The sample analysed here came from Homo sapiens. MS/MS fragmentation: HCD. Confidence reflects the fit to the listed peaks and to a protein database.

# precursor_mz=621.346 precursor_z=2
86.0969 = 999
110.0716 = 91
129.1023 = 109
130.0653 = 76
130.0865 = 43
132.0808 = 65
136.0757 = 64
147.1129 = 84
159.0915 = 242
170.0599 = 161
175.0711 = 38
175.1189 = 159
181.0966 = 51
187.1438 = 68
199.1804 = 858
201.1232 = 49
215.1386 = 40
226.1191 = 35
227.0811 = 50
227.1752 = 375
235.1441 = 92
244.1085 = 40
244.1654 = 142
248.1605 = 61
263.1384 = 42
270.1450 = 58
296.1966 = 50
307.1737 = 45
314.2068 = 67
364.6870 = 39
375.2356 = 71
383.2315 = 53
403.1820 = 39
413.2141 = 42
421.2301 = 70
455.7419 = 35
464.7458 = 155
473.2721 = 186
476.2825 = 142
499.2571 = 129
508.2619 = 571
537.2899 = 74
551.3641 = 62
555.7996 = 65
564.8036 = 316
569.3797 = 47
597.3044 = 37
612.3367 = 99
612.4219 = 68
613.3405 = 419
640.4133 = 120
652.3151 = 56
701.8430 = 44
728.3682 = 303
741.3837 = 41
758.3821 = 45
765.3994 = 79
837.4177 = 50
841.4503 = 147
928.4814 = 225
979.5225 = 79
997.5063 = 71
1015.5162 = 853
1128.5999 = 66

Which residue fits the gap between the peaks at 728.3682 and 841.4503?
Observed 113.0821, residue mass 113.0841, matched to leucine or isoleucine (L/I).

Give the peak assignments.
{"175.1189": "y1 +R", "375.2356": "y3 +SI", "476.2825": "y4 +T", "613.3405": "y5 +H", "307.1737": "y5++", "728.3682": "y6 +D", "364.6870": "y6++", "841.4503": "y7 +L", "421.2301": "y7++", "928.4814": "y8 +S", "464.7458": "y8++", "1015.5162": "y9 +S", "508.2619": "y9++", "1128.5999": "y10 +L", "564.8036": "y10++", "227.1752": "b2 +LL", "314.2068": "b3 +S", "455.7419": "y8-H2O++", "997.5063": "y9-H2O", "499.2571": "y9-H2O++", "555.7996": "y10-H2O++", "296.1966": "b3-H2O", "383.2315": "b4-H2O", "199.1804": "a2", "612.3367": "precursor-H2O++", "175.0711": "internal SS", "201.1232": "internal LS", "403.1820": "internal SSLD", "86.0969": "immonium L/I", "110.0716": "immonium H"}

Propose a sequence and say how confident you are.
LLSSLDHTSIR (confidence 0.99)

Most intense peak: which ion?
It is immonium L/I at m/z 86.0969: the immonium ion of leucine or isoleucine.

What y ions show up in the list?
y1, y3, y4, y5, y6, y7, y8, y9 and y10.

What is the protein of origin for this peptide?
Cytochrome c1, heme protein, mitochondrial (CYC1, P08574), residues 101 to 111.

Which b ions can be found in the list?
b2 and b3.